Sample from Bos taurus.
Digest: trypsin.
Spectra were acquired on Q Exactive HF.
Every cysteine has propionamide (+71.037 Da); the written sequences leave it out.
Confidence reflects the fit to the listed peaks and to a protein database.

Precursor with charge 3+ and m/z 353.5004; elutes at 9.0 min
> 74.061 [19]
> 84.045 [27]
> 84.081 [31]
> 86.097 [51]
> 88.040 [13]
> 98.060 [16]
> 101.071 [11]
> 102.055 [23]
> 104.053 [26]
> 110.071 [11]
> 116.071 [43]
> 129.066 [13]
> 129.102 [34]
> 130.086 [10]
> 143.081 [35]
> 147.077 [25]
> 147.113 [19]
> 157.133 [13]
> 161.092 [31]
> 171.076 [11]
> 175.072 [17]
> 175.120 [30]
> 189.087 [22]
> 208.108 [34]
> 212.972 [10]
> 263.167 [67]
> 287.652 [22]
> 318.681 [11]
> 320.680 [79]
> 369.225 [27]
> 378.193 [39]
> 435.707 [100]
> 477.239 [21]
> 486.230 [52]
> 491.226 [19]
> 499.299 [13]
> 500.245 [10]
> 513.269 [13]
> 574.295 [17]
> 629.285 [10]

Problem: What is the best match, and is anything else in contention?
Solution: STDDDRPPR, 99%

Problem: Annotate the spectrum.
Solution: 175.120 is y1, 369.225 is y3, 263.167 is y4^2, 320.680 is y5^2, 378.193 is y6^2, 435.707 is y7^2, 486.230 is y8^2, 189.087 is b2, 171.076 is b2-H2O, 161.092 is a2, 74.061 is imm(T), 88.040 is imm(D)

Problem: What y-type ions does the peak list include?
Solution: y1, y3, y4, y5, y6, y7 and y8.